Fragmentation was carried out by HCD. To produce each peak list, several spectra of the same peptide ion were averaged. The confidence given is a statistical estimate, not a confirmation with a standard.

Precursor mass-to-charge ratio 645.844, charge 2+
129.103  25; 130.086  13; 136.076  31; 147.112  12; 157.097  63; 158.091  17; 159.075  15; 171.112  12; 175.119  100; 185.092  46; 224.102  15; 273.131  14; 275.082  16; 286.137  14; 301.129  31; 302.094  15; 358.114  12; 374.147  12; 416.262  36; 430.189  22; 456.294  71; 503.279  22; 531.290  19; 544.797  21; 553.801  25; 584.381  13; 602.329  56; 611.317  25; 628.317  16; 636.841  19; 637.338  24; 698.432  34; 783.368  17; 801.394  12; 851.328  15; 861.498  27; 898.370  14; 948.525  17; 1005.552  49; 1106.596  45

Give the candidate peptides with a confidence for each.
SPTGSYNKPALR
How sure: firm

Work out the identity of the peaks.
136.08 imm. Y, 157.10 a2, 158.09 y1-17, 159.08 int TG, 175.12 y1, 185.09 b2, 286.14 b3, 430.19 b5, 456.29 y4, 503.28 y9(2+), 544.80 y10-18(2+), 553.80 y10(2+), 602.33 y11(2+), 636.84 parent-18(2+), 637.34 parent-17(2+), 698.43 y6, 861.50 y7, 948.53 y8, 1005.55 y9, 1106.60 y10

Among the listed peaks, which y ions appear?
y1, y4, y6, y7, y8, y9, y10 and y11.

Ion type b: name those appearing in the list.
b2, b3 and b5.